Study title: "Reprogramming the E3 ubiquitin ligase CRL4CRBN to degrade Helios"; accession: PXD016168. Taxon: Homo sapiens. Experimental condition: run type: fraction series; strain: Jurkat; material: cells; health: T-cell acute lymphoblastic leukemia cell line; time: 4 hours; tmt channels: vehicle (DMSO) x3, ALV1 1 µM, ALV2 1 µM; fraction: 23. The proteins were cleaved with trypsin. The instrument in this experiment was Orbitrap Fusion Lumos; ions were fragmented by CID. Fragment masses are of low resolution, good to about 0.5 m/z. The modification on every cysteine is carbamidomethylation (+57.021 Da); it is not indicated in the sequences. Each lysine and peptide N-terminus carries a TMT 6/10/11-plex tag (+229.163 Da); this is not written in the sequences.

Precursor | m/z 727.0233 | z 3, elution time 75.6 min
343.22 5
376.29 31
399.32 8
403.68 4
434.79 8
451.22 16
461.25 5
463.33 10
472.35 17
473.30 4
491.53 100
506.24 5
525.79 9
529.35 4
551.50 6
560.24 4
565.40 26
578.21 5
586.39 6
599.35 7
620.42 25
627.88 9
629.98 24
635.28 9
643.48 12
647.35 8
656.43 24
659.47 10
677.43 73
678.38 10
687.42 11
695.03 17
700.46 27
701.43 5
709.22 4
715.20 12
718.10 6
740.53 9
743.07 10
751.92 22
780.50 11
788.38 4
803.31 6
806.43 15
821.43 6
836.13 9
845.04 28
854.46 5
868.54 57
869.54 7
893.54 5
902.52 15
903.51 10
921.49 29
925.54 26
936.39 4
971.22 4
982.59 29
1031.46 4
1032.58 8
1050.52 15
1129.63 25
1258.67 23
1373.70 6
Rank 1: LEGGGGPAGGFEDEGEDK (99%)
PTMs: only the fixed ones; Formula: C87[13C]8H145N21[15N]2O35; Cleavages seen: 17 of 17; Measured neutral mass: 2178.048 Da
Peaks accounted for: 343.22 [b1], 376.29 [y1], 399.32 [b7^2+], 403.68 [y5^2+], 434.79 [b8^2+], 461.25 [y6^2+], 463.33 [b9^2+], 472.35 [b2], 491.53 [y2 or b10^2+], 525.79 [y7^2+], 529.35 [b3], 565.40 [b11^2+], 586.39 [b4], 599.35 [y8^2+], 620.42 [y3], 627.88 [y9^2+], 629.98 [b12^2+], 643.48 [b5], 647.35 [y10-H2O^2+], 656.43 [y10^2+], 659.47 [y4-H2O], 677.43 [y4], 678.38 [y4 13C], 687.42 [b13^2+], 700.46 [b6], 701.43 [b6 13C], 740.53 [y12^2+], 743.07 [b14-H2O^2+], 751.92 [b14^2+], 780.50 [b15^2+], 806.43 [y5], 836.13 [b16-H2O^2+], 845.04 [b16^2+], 854.46 [y16^2+], 868.54 [b8], 869.54 [b8 13C], 893.54 [b17-H2O^2+], 902.52 [b17^2+], 921.49 [y6], 925.54 [b9], 982.59 [b10], 1032.58 [y7-H2O], 1050.52 [y7], 1129.63 [b11], 1258.67 [b12], 1373.70 [b13]